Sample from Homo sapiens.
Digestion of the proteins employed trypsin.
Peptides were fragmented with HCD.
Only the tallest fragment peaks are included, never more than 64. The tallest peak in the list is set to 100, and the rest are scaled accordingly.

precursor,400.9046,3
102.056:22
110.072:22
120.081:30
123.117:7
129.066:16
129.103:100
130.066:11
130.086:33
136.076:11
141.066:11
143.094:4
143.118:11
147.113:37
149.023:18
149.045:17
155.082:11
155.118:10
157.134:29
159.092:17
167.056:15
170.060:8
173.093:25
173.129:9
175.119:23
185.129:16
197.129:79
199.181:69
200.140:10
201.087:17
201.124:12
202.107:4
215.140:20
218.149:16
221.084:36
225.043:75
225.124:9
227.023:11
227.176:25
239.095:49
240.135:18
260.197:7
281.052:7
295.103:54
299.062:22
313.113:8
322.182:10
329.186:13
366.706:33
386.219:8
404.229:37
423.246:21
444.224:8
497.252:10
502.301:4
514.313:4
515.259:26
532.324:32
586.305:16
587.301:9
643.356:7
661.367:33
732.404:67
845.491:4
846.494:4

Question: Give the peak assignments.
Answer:
147.113  y_1
218.149  y_2
404.229  y_3
532.324  y_4
661.367  y_5
732.404  y_6
366.706  y_6++
845.491  y_7
423.246  y_7++
129.103  y_1-H2O
130.086  y_1-NH3
200.140  y_2-H2O
201.124  y_2-NH3
386.219  y_3-H2O
514.313  y_4-H2O
643.356  y_5-H2O
322.182  y_5-H2O++
225.124  b_2-H2O
102.056  a_1
215.140  a_2
444.224  internal-EKW
515.259  internal-AEKW
159.092  imm W
846.494  y_7 13C

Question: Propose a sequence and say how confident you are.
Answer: ELLLAEKWAK
Assignment confidence: 99%
Not ruled out: none close

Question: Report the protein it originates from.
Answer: Cytosolic phospholipase A2 (PLA2G4A, P47712), residues 589 to 598.